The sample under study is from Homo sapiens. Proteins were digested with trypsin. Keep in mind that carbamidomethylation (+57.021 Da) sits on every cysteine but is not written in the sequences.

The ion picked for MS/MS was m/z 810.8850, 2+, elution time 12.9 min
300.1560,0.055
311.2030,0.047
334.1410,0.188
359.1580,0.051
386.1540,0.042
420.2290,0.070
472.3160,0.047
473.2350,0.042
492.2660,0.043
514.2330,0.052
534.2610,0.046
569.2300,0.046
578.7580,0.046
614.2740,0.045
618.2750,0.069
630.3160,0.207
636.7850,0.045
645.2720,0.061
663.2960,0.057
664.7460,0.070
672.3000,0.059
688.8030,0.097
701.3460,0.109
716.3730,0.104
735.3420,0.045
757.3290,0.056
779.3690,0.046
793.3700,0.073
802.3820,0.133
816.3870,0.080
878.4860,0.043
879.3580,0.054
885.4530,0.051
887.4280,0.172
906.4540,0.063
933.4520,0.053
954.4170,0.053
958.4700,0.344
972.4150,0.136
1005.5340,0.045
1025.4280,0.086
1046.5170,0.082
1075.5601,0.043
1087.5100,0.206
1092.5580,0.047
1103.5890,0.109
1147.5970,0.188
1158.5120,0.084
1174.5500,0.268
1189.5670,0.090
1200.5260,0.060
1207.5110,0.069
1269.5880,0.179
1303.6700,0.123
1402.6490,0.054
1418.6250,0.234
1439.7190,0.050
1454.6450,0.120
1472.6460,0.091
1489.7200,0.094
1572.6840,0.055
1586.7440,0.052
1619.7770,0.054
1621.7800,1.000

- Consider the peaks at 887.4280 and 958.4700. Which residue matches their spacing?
  The gap is 71.0420, which matches alanine (A), residue mass 71.0371.

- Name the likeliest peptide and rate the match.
  FADLSEAANRNNDAL - 0.99

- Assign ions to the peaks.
  300.16 -> y3-H2O | 334.14 -> b3 | 359.16 -> int(SEAA) | 534.26 -> b5 | 663.30 -> b6 | 802.38 -> precursor-NH3²⁺ | 816.39 -> y7 | 887.43 -> y8 | 958.47 -> y9 | 1087.51 -> y10 | 1174.55 -> y11 | 1189.57 -> b11 | 1402.65 -> y13 | 1418.63 -> b13 | 1472.65 -> b14-NH3

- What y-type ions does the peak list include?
  y7, y8, y9, y10, y11 and y13.

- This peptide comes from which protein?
  Vimentin (VIM, P08670), residues 295 to 309.

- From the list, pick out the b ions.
  b3, b5, b6, b11 and b13.